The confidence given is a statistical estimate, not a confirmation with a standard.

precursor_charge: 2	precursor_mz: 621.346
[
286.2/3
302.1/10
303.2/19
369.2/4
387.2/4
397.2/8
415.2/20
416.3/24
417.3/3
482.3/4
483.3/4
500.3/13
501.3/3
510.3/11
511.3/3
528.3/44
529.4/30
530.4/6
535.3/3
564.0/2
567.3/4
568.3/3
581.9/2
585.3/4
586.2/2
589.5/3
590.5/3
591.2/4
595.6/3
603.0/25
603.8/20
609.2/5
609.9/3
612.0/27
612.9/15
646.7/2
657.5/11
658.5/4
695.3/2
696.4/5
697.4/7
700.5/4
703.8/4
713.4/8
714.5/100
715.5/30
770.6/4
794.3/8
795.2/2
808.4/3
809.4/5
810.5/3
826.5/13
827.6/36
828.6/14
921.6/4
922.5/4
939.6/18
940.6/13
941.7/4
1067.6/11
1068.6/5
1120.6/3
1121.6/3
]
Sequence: N[+0.9840]GELLGQLLQR (very high, 99%)
Chemical formula: C53H92N16O18; Matched intensity: 75%; Backbone bonds with an ion: 10 of 10; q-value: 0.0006; Protein match: TRUD domain-containing protein (CHLRE_01g007651v5, A0A2K3E560); Residues: 109-119; Order not shown by the fragments: none
Fragment ions:
ion	m/z
y6	714.5
b5	528.3
y7	827.6
y6 13C	715.5
y4	529.4
y3	416.3
b4	415.2
y2	303.2
b9	939.6
y7 13C	828.6
a5	500.3
b8	826.5
y8	940.6
b5-H2O	510.3
b10	1067.6
y5	657.5
b3	302.1
b7	713.4
b4-H2O	397.2
y6-NH3	697.4
y4 13C	530.4
b10 13C	1068.6
b7-NH3	696.4
b8-NH3	809.4
b6	585.3
y8 13C	941.7
b9-H2O	921.6
a4	387.2
b6-H2O	567.3
y5 13C	658.5
b8-H2O	808.4
y3 13C	417.3
y9^2	535.3
y2-NH3	286.2
y10^2	564.0
b7-H2O	695.3

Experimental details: The sample was prepared from Chlamydomonas reinhardtii. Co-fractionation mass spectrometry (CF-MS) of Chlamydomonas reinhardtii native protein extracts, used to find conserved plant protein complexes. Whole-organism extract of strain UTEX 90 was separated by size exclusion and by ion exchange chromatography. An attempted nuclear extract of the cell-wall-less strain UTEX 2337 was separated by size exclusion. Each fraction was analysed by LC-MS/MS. Experimental condition: run type: fraction series; strain: UTEX 2337 (cell wall-less); material: whole cells; extract: nuclear extract (CelLytic PN kit); method: size exclusion fractionation (BioSep-SEC-s4000), Orbitrap Fusion; fraction: 27. Enzyme: trypsin. Expect fragment mass errors of up to 0.5 m/z.